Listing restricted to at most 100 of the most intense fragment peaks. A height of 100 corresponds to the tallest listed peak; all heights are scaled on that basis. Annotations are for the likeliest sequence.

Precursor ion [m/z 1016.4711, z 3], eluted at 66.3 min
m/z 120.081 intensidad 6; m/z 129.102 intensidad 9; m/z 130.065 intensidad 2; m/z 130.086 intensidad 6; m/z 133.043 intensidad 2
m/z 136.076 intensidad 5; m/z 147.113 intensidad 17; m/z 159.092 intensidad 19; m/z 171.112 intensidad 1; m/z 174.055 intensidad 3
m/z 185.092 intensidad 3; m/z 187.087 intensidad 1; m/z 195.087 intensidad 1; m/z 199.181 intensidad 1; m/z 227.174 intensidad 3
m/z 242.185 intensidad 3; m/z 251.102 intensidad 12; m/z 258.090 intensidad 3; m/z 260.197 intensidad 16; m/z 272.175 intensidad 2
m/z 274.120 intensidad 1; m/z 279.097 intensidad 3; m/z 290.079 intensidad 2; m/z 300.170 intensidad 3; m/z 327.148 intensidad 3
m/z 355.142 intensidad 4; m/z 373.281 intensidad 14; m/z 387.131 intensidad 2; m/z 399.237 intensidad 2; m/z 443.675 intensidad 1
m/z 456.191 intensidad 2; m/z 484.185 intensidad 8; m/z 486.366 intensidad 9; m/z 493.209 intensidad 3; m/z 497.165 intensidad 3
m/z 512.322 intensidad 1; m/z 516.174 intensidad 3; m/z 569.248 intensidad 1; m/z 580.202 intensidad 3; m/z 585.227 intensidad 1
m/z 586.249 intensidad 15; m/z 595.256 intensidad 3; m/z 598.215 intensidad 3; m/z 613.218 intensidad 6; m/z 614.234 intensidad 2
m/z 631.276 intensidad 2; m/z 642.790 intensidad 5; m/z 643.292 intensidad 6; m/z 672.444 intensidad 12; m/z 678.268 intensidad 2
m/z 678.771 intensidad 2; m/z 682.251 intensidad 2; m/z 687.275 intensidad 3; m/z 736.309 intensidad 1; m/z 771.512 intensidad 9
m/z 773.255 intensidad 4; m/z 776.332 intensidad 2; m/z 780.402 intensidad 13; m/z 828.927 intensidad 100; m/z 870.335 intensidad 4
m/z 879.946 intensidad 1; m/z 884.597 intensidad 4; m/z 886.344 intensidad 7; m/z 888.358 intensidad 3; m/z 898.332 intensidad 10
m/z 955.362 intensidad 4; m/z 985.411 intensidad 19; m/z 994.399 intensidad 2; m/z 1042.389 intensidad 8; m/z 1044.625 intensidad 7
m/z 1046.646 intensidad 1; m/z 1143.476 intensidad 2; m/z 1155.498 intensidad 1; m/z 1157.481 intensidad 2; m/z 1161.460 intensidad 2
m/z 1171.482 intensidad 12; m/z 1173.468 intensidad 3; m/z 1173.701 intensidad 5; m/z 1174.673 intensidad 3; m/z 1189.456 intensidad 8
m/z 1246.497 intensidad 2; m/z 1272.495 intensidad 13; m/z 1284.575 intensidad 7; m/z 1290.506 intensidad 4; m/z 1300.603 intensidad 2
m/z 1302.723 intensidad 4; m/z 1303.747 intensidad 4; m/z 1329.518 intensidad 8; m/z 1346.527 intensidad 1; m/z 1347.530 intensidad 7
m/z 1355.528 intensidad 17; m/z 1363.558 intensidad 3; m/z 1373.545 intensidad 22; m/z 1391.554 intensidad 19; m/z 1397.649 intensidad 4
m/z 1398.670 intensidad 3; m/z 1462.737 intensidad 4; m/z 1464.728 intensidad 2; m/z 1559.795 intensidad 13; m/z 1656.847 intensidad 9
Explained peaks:
147.113 y1 +K
260.197 y2 +L
373.281 y3 +L
486.366 y4 +L
672.444 y5 +W
771.512 y6 +V
884.597 y7 +I
1044.625 y8 +C(cam)
1302.723 y10 +EE
1462.737 y11 +C(cam)
1559.795 y12 +P
780.402 y12++
1656.847 y13 +P
828.927 y13++
279.097 b2 +DY
497.165 b3 +W(diox)
598.215 b4 +T
898.332 b6 +YH
955.362 b7 +G
1042.389 b8 +S
1189.456 b9 +F
1290.506 b10 +T
1391.554 b11 +T
129.102 y1-H2O
130.086 y1-NH3
242.185 y2-H2O
580.202 b4-H2O
1272.495 b10-H2O
1373.545 b11-H2O
687.275 b11-H2O++
251.102 a2
870.335 a6
1161.460 a9
1363.558 a11
195.087 int HG
199.181 int LL-CO
227.174 int LL
258.090 int PC(cam)
272.175 int WL-CO
274.120 int C(cam)I
290.079 int C(cam)E
300.170 int WL
355.142 int PPC(cam)
387.131 int PC(cam)E
399.237 int IVW
456.191 int TPPC(cam)
484.185 int PPC(cam)E
512.322 int IVWL
516.174 int PC(cam)EE
773.255 int PPC(cam)EEC(cam)
120.081 imm F
133.043 imm C(cam)
136.076 imm Y
159.092 imm W
Interpretation: DYW(diox)TYHGSFTTPPC(cam)EEC(cam)IVWLLLK, high, 90%
Modifications: dioxidation on W3, carbamidomethylation on C14 and carbamidomethylation on C17 | Bond coverage: 20 of 23 | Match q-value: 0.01 | Protein match: Carbonic anhydrase 3 (CA3, Q3SZX4) | Precursor neutral mass: 3046.391 Da | Residues the ladder does not order: D1-Y2, Y5-H6

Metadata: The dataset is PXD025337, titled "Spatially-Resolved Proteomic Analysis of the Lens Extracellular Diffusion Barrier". The sample derives from Bos taurus. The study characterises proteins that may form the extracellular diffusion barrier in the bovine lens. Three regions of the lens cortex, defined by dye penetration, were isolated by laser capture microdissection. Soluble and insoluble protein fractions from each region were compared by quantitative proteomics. Conditions of this sample: material: lens cortex (laser capture microdissected). Proteolysis: trypsin. MS2 spectra: HCD, acquired on Q Exactive Plus.